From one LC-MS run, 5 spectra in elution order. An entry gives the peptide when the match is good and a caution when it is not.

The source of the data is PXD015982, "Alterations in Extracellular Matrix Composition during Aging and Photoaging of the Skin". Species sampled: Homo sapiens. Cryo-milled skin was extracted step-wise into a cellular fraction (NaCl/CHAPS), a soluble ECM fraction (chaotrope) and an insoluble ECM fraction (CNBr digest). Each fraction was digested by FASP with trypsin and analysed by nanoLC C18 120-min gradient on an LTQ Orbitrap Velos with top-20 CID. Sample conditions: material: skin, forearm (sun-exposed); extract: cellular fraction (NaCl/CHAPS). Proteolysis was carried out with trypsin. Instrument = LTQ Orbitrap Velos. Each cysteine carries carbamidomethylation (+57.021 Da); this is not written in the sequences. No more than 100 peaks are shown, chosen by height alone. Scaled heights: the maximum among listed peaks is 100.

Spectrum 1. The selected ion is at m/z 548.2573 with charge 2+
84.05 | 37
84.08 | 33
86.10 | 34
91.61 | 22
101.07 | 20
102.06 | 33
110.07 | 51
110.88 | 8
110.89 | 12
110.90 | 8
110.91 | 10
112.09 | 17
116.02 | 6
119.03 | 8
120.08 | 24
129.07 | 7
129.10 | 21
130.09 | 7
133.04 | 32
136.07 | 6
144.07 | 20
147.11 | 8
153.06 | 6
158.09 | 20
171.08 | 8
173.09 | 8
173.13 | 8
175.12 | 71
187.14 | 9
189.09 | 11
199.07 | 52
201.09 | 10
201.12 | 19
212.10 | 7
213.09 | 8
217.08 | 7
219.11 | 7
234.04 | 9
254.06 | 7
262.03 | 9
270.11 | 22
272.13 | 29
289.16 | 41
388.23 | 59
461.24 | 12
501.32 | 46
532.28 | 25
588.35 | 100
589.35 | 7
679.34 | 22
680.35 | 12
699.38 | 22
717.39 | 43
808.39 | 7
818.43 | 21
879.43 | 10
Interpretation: DTAEFAANTR (prob. 99%)
Theoretical neutral mass: 1094.4993 Da; Mass error: +0.7 ppm; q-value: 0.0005; Organism: Homo sapiens; Measured neutral mass: 1094.500 Da; Residues whose order the peaks leave open: D1-T2, A7-T9
Marked peaks: 84.05 (Imm-E-H2O); 102.06 (Imm-E); 112.09 (Imm-R-NH3); 120.08 (Imm-F); 158.09 (y1-NH3); 175.12 (y1); 189.09 (a2); 199.07 (b2-H2O); 217.08 (b2); 270.11 (b3-H2O); 461.24 (y4); 532.28 (y5); 679.34 (y6); 680.35 (y6 isotope); 808.39 (y7); 879.43 (y8)

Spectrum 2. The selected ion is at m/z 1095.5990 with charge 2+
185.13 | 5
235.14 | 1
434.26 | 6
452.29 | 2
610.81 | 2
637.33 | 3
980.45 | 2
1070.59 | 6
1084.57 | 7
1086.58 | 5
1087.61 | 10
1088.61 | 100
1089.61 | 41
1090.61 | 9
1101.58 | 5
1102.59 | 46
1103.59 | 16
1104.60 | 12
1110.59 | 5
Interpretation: CKGQLLIFGATNWDLIGRK (prob. 60%); alternatively anything else (prob. 40%)
Measured neutral mass: 2189.183 Da
Marked peaks: 1070.59 (b10-H2O); 1084.57 (y9-H2O); 1086.58 (parent-H2O++); 1088.61 (b10); 1089.61 (b10 isotope); 1090.61 (b10 2nd isotope); 1102.59 (y9); 1103.59 (y9 isotope); 1104.60 (y9 2nd isotope)

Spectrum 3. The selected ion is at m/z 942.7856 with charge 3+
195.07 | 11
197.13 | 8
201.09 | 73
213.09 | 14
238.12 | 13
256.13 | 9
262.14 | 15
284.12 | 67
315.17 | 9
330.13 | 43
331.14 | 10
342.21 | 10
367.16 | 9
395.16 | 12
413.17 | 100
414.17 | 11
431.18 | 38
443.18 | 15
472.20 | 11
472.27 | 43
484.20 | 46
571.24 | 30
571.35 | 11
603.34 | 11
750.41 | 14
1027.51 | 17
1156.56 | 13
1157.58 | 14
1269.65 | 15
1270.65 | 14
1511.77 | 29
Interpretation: [+42.0106]-SAETASGPTEDQVEILEYNFNKVDK (prob. 90%)
Theoretical neutral mass: 2825.3243 Da; Mass error: +3.8 ppm; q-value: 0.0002; Organism: Homo sapiens; Measured neutral mass: 2825.335 Da; Residues whose order the peaks leave open: S1-A2, A5-V13, E14-I15, Y18-N19, N21-V23, D24-K25
Marked peaks: 201.09 (b2); 238.12 (internal GPT-H2O); 256.13 (internal GPT); 262.14 (y2); 330.13 (b3); 342.21 (internal NKV); 413.17 (b4-H2O); 414.17 (b4-H2O isotope); 431.18 (b4); 472.20 (internal EDQV); 472.27 (y4-NH3); 484.20 (b5-H2O); 571.24 (b6-H2O); 603.34 (y5); 750.41 (y6); 1027.51 (y8); 1156.56 (y9); 1269.65 (y10); 1270.65 (y10 isotope); 1511.77 (y12)

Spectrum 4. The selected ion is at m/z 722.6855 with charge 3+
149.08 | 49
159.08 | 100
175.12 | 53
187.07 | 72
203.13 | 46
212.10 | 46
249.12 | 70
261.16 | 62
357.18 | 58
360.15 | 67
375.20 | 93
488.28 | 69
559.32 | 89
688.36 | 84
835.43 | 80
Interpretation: GEDGEM[+15.9949]VKLENLFEALNNK (prob. 90%)
Theoretical neutral mass: 2165.0310 Da; Mass error: +1.7 ppm; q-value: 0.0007; Organism: Homo sapiens; Measured neutral mass: 2165.035 Da; Residues whose order the peaks leave open: G1-E2, D3-L12, N18-K19
Marked peaks: 159.08 (a2); 187.07 (b2); 261.16 (y2); 357.18 (internal LEN); 375.20 (y3); 488.28 (y4); 559.32 (y5); 688.36 (y6); 835.43 (y7)

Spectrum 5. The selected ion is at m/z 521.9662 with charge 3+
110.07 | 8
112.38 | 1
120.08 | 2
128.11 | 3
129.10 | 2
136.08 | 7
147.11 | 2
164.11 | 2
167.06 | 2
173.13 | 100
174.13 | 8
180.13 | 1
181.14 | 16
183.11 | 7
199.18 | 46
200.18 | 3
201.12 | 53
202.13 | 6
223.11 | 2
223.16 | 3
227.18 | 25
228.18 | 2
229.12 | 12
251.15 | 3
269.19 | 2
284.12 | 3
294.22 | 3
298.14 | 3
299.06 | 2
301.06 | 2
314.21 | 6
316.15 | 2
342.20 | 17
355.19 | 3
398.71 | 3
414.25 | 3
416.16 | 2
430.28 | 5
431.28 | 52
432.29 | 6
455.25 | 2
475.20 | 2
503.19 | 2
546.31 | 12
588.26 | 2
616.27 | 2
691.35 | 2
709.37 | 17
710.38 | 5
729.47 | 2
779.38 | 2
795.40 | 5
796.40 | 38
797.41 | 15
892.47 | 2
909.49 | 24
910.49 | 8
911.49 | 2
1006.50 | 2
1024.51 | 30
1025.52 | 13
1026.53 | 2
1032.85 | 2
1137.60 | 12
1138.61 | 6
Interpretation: VELVTLLSYVASNR (prob. 90%)
Theoretical neutral mass: 1562.8668 Da; Mass error: +6.4 ppm; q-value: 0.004; Organism: Homo sapiens; Measured neutral mass: 1562.877 Da; Residues whose order the peaks leave open: V1-E2, V4-L6, V10-R14
Marked peaks: 136.08 (Imm-Y); 201.12 (a2); 202.13 (a2 isotope); 229.12 (b2); 314.21 (a3); 342.20 (b3); 355.19 (y6++); 398.71 (y7++); 455.25 (y8++); 546.31 (y5); 691.35 (y6-H2O); 709.37 (y6); 710.38 (y6 isotope); 779.38 (y7-NH3); 796.40 (y7); 797.41 (y7 isotope); 892.47 (y8-NH3); 909.49 (y8); 910.49 (y8 isotope)